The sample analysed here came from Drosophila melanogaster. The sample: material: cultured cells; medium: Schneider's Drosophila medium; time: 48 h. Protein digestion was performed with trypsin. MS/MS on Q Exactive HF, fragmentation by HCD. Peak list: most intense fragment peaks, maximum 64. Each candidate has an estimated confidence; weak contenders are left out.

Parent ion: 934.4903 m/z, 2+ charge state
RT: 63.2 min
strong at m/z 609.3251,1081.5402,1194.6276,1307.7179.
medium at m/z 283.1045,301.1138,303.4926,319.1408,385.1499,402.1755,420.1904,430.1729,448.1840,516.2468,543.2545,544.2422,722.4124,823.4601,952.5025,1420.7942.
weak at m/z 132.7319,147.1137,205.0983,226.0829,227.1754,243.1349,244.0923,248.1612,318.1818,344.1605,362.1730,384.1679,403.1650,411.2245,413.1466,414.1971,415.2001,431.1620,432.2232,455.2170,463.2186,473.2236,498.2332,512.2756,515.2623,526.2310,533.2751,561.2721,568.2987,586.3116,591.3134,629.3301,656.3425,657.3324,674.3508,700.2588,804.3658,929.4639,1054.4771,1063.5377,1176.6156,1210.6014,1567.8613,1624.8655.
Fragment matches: 147.11 -> y1, 248.16 -> y2, 411.22 -> y3, 512.28 -> y4, 609.33 -> y5, 722.41 -> y6, 823.46 -> y7, 952.50 -> y8, 1081.54 -> y9, 1194.63 -> y10, 1307.72 -> y11, 1420.79 -> y12, 1567.86 -> y13, 1624.87 -> y14, 244.09 -> b2, 301.11 -> b3, 448.18 -> b4, 561.27 -> b5, 674.35 -> b6, 591.31 -> y5-H2O, 1063.54 -> y9-H2O, 1176.62 -> y10-H2O, 226.08 -> b2-H2O, 283.10 -> b3-H2O, 430.17 -> b4-H2O, 431.16 -> b4-NH3, 543.25 -> b5-H2O, 544.24 -> b5-NH3, 656.34 -> b6-H2O, 657.33 -> b6-NH3, 420.19 -> a4, 533.28 -> a5, 205.10 -> int GF, 227.18 -> int LI, 243.13 -> int LE, 318.18 -> int GFL, 319.14 -> int NGF, 344.16 -> int PTY-H2O, 362.17 -> int PTY, 432.22 -> int NGFL, 463.22 -> int PTYT, 473.22 -> int LEET
Sequence: ENGFLILEETLPTYTK
Reliability: 99%
Formula: C86H134N18O28
Theoretical neutral mass: 1866.9615 Da
Precursor mass error: +2.4 ppm
Matched intensity: 82%
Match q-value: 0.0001